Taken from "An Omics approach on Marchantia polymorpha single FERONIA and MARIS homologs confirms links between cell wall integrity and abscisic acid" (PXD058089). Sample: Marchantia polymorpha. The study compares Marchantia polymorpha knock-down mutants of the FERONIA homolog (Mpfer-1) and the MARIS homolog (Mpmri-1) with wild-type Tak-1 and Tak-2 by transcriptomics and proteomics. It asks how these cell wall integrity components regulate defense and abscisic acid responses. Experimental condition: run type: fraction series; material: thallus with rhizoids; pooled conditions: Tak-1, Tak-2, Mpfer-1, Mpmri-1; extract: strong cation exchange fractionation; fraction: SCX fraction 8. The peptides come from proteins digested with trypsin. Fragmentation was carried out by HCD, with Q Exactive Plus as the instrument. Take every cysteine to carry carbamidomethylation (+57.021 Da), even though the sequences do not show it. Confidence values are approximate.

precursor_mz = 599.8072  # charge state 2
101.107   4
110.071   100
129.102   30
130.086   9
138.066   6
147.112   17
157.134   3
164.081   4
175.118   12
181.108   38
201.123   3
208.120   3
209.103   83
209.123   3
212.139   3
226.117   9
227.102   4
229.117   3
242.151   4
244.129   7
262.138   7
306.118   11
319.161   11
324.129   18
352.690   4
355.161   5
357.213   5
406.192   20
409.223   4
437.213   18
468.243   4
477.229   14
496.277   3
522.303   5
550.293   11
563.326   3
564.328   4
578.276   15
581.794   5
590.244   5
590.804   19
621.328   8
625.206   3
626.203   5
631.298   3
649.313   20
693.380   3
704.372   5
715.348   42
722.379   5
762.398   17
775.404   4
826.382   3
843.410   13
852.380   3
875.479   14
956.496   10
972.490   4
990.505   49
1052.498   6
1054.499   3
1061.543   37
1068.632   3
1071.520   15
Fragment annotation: immonium K (101.11) | immonium H (110.07) | y1-H2O+ (129.10) | y1-NH3+ (130.09) | y1+ (147.11) | a2+ (181.11) | int(DL-CO) (201.12) | b2+ (209.10) | int(DL) (229.12) | y2-H2O+ (244.13) | y2+ (262.14) | b3-H2O+ (306.12) | y3+ (319.16) | b3+ (324.13) | b7-H2O++ (352.69) | int(LATA) (357.21) | y4+ (406.19) | b4+ (437.21) | y5+ (477.23) | a5+ (522.30) | b5+ (550.29) | y6+ (578.28) | precursor-H2O++ (590.80) | b6+ (621.33) | y7-H2O+ (631.30) | y7+ (649.31) | b7-H2O+ (704.37) | b7+ (722.38) | y8+ (762.40) | b8-H2O+ (775.40) | y9+ (875.48) | y10-H2O+ (972.49) | y10+ (990.51) | b11+ (1052.50) | y11+ (1061.54)
Proposed peptides:
#1 HADLLATASGDK (99%)
Monoisotopic mass: 1197.5990 Da
Error: +0.7 ppm
Backbone bonds with an ion: 11 of 11
Source protein: Uncharacterized protein (AXG93_4193s1020, A0A176W599)
Residues: 87-98
Species: Marchantia polymorpha
Observed mass: 1197.600 Da
Residues whose order the peaks leave open: none